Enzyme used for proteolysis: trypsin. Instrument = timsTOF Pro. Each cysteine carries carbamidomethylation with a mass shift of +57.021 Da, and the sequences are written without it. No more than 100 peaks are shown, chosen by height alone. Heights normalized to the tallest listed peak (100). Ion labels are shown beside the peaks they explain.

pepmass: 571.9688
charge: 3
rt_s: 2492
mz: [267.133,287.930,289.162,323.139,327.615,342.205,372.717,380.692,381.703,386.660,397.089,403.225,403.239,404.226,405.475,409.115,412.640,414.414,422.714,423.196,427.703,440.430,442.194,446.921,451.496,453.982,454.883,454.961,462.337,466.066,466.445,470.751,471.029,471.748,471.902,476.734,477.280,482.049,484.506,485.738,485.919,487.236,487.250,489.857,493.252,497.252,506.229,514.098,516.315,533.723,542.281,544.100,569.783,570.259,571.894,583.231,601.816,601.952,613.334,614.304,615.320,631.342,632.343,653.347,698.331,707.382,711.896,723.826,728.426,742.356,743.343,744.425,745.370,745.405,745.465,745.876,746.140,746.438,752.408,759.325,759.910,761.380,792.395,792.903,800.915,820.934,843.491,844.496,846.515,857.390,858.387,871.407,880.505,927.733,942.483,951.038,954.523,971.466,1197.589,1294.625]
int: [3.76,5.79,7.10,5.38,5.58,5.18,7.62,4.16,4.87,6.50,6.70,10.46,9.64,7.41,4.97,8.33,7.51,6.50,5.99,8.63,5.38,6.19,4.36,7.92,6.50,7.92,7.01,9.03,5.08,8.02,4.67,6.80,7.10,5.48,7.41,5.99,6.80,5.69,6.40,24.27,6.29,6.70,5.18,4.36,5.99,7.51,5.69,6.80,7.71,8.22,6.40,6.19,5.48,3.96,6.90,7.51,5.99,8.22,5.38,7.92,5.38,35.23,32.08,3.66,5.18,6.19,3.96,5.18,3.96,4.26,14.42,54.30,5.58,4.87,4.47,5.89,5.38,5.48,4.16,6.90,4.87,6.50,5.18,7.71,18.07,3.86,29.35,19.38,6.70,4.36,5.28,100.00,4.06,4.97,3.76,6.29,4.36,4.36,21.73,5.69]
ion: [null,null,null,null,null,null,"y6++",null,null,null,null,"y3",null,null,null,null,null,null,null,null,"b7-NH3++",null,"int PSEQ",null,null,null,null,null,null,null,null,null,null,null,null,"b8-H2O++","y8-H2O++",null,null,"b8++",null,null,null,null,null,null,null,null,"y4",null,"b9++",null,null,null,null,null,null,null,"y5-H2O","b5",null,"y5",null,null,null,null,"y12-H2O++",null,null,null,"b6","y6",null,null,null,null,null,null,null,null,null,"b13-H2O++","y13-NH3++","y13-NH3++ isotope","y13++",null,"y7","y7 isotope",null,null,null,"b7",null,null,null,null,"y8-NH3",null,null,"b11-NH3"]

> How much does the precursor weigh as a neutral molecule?
The calculation (m/z − 1.00728) × 3 returns 1712.885 Da.

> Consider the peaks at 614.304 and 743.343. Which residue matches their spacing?
The match is glutamate (E): gap 129.039, residue mass 129.043.

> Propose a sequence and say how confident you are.
LCRPSEQVLDLLDR
How sure: 99%

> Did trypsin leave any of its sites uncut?
Count: 0.

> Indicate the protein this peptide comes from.
Arsenate reductase (CCNA_01571, A0A0H3C8A8), residues 109 to 122.